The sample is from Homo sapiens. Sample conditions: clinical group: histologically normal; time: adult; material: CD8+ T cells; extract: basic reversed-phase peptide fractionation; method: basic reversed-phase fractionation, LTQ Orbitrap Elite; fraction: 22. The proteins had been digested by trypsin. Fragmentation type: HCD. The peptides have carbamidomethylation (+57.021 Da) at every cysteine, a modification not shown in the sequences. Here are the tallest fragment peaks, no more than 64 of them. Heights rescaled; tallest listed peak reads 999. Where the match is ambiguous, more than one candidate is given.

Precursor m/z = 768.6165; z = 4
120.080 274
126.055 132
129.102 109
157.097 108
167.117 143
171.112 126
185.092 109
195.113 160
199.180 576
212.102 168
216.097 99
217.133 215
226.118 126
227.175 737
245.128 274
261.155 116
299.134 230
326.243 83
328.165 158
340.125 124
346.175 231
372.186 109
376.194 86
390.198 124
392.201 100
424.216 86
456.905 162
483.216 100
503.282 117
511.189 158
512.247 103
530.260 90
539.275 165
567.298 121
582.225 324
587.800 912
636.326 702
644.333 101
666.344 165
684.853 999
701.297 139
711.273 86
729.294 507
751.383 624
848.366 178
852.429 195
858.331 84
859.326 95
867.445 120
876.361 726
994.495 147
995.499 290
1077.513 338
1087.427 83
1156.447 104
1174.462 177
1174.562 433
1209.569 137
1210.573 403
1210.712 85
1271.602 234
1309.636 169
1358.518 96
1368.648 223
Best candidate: SDHGNAFFPNSPSPFTPPPPQTPSPHGTR
Estimated confidence: fairly confident, 90%
Monoisotopic mass: 3070.4322 Da
Error: +1.5 ppm
Share of listed intensity explained: 60%
Bonds covered: 13 of 28
Protein match: Son of sevenless homolog 1 (SOS1, Q07889)
Residues: 1242-1270
Organism: Homo sapiens
Observed mass: 3070.437 Da
Order not fixed by the main ion series: S1-H3, G4-N5, P9-T16, P20-Q21, P25-R29
Assignments:
ion	m/z
F immonium	120.080
internal-SP-CO	157.097
internal-PP-CO	167.117
internal-SP	185.092
internal-PP	195.113
internal-PN	212.102
internal-FP-CO	217.133
internal-PQ	226.118
internal-FP	245.128
internal-PNS	299.134
internal-PFT-H2O	328.165
b(3)	340.125
internal-PFT	346.175
y(7)²⁺	376.194
y(11)³⁺	392.201
internal-PPQT	424.216
y(13)³⁺	456.905
internal-PNSPS	483.216
b(5)	511.189
internal-PSPFT	530.260
y(10)²⁺	539.275
y(5)	567.298
b(6)	582.225
y(11)²⁺	587.800
y(12)²⁺	636.326
y(13)²⁺	684.853
a(7)	701.297
b(7)	729.294
y(7)	751.383
a(8)	848.366
y(8)	852.429
b(8)	876.361
b(23)²⁺	1209.569